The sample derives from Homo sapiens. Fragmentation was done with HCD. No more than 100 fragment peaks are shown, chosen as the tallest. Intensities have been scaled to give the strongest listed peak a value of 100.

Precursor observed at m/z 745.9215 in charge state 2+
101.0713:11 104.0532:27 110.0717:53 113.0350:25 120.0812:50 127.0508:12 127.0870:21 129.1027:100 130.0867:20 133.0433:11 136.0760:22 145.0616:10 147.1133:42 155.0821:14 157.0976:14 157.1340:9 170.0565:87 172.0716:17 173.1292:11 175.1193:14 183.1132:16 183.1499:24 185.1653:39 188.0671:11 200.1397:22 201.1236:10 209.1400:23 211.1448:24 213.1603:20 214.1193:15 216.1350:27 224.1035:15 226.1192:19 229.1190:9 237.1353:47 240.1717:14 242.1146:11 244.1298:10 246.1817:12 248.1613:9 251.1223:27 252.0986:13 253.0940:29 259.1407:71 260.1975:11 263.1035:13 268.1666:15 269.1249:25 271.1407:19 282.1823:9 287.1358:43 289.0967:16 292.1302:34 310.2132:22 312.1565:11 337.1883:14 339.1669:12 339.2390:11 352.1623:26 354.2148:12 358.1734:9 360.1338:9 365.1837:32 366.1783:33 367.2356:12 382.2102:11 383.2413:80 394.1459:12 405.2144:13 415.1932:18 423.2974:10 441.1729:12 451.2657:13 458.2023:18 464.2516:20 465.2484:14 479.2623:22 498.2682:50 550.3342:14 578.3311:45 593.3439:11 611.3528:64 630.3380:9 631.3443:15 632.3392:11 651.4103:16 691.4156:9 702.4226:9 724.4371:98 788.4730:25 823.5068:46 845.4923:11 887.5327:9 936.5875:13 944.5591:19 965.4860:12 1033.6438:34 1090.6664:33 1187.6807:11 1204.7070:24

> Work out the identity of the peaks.
147.1133 y1 | 246.1817 y2 | 383.2413 y3 | 498.2682 y4 | 611.3528 y5 | 724.4371 y6 | 823.5068 y7 | 936.5875 y8 | 1033.6438 y9 | 1090.6664 y10 | 1204.7070 y11 | 188.0671 b2 | 287.1358 b3 | 458.2023 b5 | 129.1027 y1-H2O | 130.0867 y1-NH3 | 593.3439 y5-H2O | 1187.6807 y11-NH3 | 170.0565 b2-H2O | 269.1249 b3-H2O | 441.1729 b5-NH3 | 259.1407 a3 | 268.1666 GPL internal | 271.1407 GVN internal | 310.2132 PLV internal | 352.1623 DHV internal | 366.1783 LDH internal | 367.2356 GPLV internal | 382.2102 NGPL internal | 423.2974 PLVI internal | 465.2484 LDHV internal | 479.2623 ILDH internal | 651.4103 PLVILD internal | 110.0717 imm(H)

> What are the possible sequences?
* [Carbamyl]-SGVNGPLVILDHVK (99%)